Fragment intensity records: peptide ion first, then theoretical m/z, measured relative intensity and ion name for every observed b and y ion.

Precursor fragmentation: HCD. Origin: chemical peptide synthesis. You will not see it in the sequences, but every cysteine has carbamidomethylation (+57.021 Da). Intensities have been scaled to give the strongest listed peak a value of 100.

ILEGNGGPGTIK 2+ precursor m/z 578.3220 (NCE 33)
147.113 / 13 "y1"; 227.175 / 61 "b2"; 260.197 / 11 "y2"; 356.218 / 4 "b3"; 361.245 / 6 "y3"; 413.239 / 1 "b4"; 418.266 / 4 "y4"; 515.319 / 41 "y5"; 521.780 / 2 "y11 2+"; 527.282 / 1 "b5"
572.340 / 21 "y6"; 629.362 / 36 "y7"; 743.405 / 16 "y8"; 800.426 / 71 "y9"; 896.447 / 1 "b10"; 929.469 / 100 "y10"; 1042.553 / 22 "y11"

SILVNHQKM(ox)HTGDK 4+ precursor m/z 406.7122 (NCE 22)
147.113 / 1 "y1"; 201.123 / 8 "b2"; 279.138 / 1 "y5 2+"; 314.207 / 1 "b3"; 319.161 / 1 "y3"; 352.655 / 1 "y6 2+"; 366.510 / 1 "y9 3+"; 402.213 / 1 "b10 3+"; 404.524 / 3 "y10 3+"; 416.703 / 1 "y7 2+"
420.209 / 1 "y4"; 437.547 / 10 "y11 3+"; 454.903 / 1 "b12 3+"; 475.242 / 100 "y12 3+"; 480.732 / 1 "y8 2+"; 512.937 / 2 "y13 3+"; 549.261 / 2 "y9 2+"; 557.268 / 1 "y5"; 606.283 / 8 "y10 2+"; 655.817 / 4 "y11 2+"
704.303 / 1 "y6"; 712.359 / 1 "y12 2+"; 832.398 / 1 "y7"

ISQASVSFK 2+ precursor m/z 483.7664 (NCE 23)
147.113 / 8 "y1"; 201.123 / 67 "b2"; 294.181 / 4 "y2"; 329.182 / 10 "b3"; 381.213 / 19 "y3"; 383.708 / 58 "y7 2+"; 400.219 / 12 "b4"; 427.224 / 33 "y8 2+"; 480.282 / 7 "y4"; 487.251 / 3 "b5"
567.314 / 29 "y5"; 586.320 / 2 "b6"; 638.351 / 63 "y6"; 766.409 / 77 "y7"; 853.441 / 100 "y8"

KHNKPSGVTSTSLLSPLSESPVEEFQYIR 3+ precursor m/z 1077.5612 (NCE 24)
175.119 / 15 "y1"; 266.161 / 6 "b2"; 579.325 / 7 "y4"; 590.803 / 9 "y9 2+"; 634.320 / 12 "y10 2+"; 669.362 / 26 "b13 2+"; 725.904 / 51 "b14 2+"; 726.393 / 42 "y5"; 769.420 / 100 "b15 2+"; 817.947 / 7 "b16 2+"
847.425 / 52 "y14 2+"; 855.436 / 8 "y6"; 874.489 / 29 "b17 2+"; 890.941 / 21 "y15 2+"; 918.005 / 24 "b18 2+"; 982.526 / 40 "b19 2+"; 984.479 / 9 "y7"; 1026.042 / 48 "b20 2+"; 1180.600 / 50 "y9"; 1188.624 / 12 "b23 2+"
1267.632 / 43 "y10"; 1396.674 / 17 "y11"; 1450.801 / 19 "b14"; 1483.261 / 6 "y27 2+"; 1483.706 / 26 "y12"; 1528.782 / 12 "b28 2+"; 1537.833 / 27 "b15"; 1693.843 / 41 "y14"; 1780.875 / 20 "y15"

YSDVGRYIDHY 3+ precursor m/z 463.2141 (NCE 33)
182.081 / 26 "y1"; 251.103 / 11 "b2"; 319.140 / 30 "y2"; 366.130 / 2 "b3"; 434.167 / 11 "y3"; 462.222 / 12 "y7 2+"; 511.756 / 56 "y8 2+"; 547.251 / 3 "y4"; 569.270 / 40 "y9 2+"; 603.781 / 26 "b10 2+"
612.786 / 100 "y10 2+"; 678.321 / 4 "b6"; 866.416 / 2 "y6"; 923.437 / 9 "y7"; 1022.505 / 2 "y8"; 1069.495 / 3 "b9"

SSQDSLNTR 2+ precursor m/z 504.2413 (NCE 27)
175.071 / 28 "b2"; 175.119 / 24 "y1"; 390.210 / 27 "y3"; 417.209 / 62 "y7 2+"; 590.326 / 34 "y5"; 705.353 / 100 "y6"; 833.411 / 30 "y7"

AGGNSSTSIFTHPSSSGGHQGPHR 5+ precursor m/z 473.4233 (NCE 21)
129.066 / 6 "b2"; 175.119 / 2 "y1"; 186.087 / 1 "b3"; 297.659 / 1 "y5 2+"; 300.130 / 2 "b4"; 311.486 / 1 "y9 3+"; 366.188 / 1 "y6 2+"; 387.162 / 3 "b5"; 401.859 / 9 "y12 3+"; 409.231 / 1 "y3"
423.210 / 1 "y8 2+"; 447.545 / 9 "y13 3+"; 481.228 / 12 "y14 3+"; 510.242 / 1 "y10 2+"; 530.250 / 100 "y15 3+"; 553.758 / 3 "y11 2+"; 567.945 / 47 "y16 3+"; 575.242 / 2 "b7"; 594.311 / 3 "y5"; 596.956 / 72 "y17 3+"
602.284 / 27 "y12 2+"; 630.638 / 37 "y18 3+"; 659.649 / 3 "y19 3+"; 662.274 / 5 "b8"; 670.814 / 5 "y13 2+"; 688.660 / 1 "y20 3+"; 721.338 / 5 "y14 2+"; 775.358 / 1 "b9"; 794.872 / 6 "y15 2+"; 851.414 / 1 "y16 2+"
894.930 / 1 "y17 2+"

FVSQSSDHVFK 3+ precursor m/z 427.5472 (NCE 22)
147.113 / 3 "y1"; 247.144 / 18 "b2"; 294.181 / 5 "y2"; 393.250 / 2 "y3"; 410.203 / 4 "y7 2+"; 474.233 / 6 "y8 2+"; 517.749 / 100 "y9 2+"; 567.283 / 16 "y10 2+"; 645.336 / 3 "y5"; 732.367 / 4 "y6"
819.400 / 21 "y7"; 888.385 / 2 "b8"

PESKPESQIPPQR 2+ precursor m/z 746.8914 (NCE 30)
175.119 / 9 "y1"; 227.103 / 15 "b2"; 314.135 / 17 "b3"; 400.230 / 4 "y3"; 442.230 / 22 "b4"; 497.283 / 47 "y4"; 526.280 / 8 "y9 2+"; 590.328 / 6 "y10 2+"; 610.367 / 2 "y5"; 633.844 / 21 "y11 2+"
668.325 / 2 "b6"; 698.365 / 5 "y12 2+"; 825.458 / 9 "y7"; 883.416 / 2 "b8"; 954.500 / 4 "y8"; 996.500 / 19 "b9"; 1051.553 / 100 "y9"; 1179.648 / 2 "y10"; 1266.680 / 5 "y11"

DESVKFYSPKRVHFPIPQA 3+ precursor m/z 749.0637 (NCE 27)
218.114 / 5 "y2"; 245.077 / 22 "b2"; 315.166 / 85 "y3"; 332.109 / 4 "b3"; 559.272 / 1 "b5"; 672.372 / 2 "y6"; 706.341 / 3 "b6"; 770.425 / 2 "y13 2+"; 787.410 / 9 "b13 2+"; 843.959 / 9 "y14 2+"
860.944 / 22 "b14 2+"; 869.404 / 2 "b7"; 908.007 / 5 "y15 2+"; 908.499 / 6 "y8"; 909.470 / 15 "b15 2+"; 966.012 / 100 "b16 2+"; 1001.057 / 2 "y17 2+"

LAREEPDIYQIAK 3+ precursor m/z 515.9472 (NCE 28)
147.113 / 7 "y1"; 185.128 / 3 "b2"; 218.150 / 10 "y2"; 300.161 / 8 "b5 2+"; 311.682 / 12 "y5 2+"; 331.234 / 14 "y3"; 341.230 / 1 "b3"; 348.687 / 11 "b6 2+"; 368.224 / 8 "y6 2+"; 406.201 / 33 "b7 2+"
459.293 / 25 "y4"; 462.743 / 13 "b8 2+"; 470.272 / 3 "b4"; 474.263 / 31 "y8 2+"; 544.275 / 3 "b9 2+"; 599.315 / 59 "b5"; 608.304 / 4 "b10 2+"; 622.356 / 100 "y5"; 664.846 / 1 "b11 2+"; 681.357 / 6 "y11 2+"
716.875 / 21 "y12 2+"; 735.440 / 28 "y6"; 811.394 / 91 "b7"; 850.467 / 19 "y7"; 924.479 / 24 "b8"; 947.520 / 8 "y8"; 1087.542 / 3 "b9"; 1215.600 / 3 "b10"